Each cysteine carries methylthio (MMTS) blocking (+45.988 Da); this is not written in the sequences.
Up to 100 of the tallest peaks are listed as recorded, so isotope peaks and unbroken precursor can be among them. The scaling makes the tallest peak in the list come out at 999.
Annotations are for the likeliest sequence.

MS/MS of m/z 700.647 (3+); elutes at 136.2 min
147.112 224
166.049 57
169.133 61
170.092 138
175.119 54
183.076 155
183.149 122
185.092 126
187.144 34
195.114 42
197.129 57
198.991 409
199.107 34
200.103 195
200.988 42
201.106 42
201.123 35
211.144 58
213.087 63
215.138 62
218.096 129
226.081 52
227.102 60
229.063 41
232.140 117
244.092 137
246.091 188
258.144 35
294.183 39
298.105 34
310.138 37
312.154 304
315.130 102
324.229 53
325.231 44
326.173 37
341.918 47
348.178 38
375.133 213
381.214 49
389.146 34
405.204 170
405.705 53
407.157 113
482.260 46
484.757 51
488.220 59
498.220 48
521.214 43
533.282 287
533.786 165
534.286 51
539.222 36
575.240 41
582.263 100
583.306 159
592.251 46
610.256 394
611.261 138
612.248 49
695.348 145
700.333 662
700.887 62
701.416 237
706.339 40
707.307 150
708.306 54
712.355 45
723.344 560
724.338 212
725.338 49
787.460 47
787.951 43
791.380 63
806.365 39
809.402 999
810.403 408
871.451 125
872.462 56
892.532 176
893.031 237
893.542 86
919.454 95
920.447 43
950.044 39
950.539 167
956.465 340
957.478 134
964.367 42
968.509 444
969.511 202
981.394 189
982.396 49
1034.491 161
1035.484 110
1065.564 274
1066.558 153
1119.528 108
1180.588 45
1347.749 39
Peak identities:
147.112: y1
218.096: a2
229.063: b2-NH3
246.091: b2
294.183: y2
375.133: b3
381.214: y3
389.146: internal-YNE-H2O
405.204: y7++
405.705: y7++ isotope
407.157: internal-YNE
482.260: y4
488.220: b4
575.240: b5
583.306: y5
712.355: y6
791.380: y7-H2O
809.402: y7
810.403: y7 isotope
956.465: y8
964.367: b8-NH3
981.394: b8
982.396: b8 isotope
1119.528: y9
Ranked matches: {"NMELSYNEYFPETTSFK": "very high"}
Mods: none; Calculated monoisotopic mass: 2098.9194 Da; Matched intensity: 29%; Cleavages seen: 13 of 16; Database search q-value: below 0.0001; From protein: Vacuolar protein sorting-associated protein 74 (VPS74, Q06385); Taxon: Saccharomyces cerevisiae
Likely interfering peptide: GAADSHAIPVDPPSYFDVLK/3 at m/z 700.35, with b3 200.103, b4 315.130, b6 539.222, b7 610.256, b8 723.344, y7 871.451, y8 968.509, b11 1034.491, y9 1065.564, y10 1180.588

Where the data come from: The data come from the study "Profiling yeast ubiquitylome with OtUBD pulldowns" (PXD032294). Taxon: Saccharomyces cerevisiae. Conditions of this sample: material: whole cell lysate, affinity pulldown eluate; medium: YPD; time: mid-exponential phase. Protease for the digest: trypsin. Instrument | Q Exactive.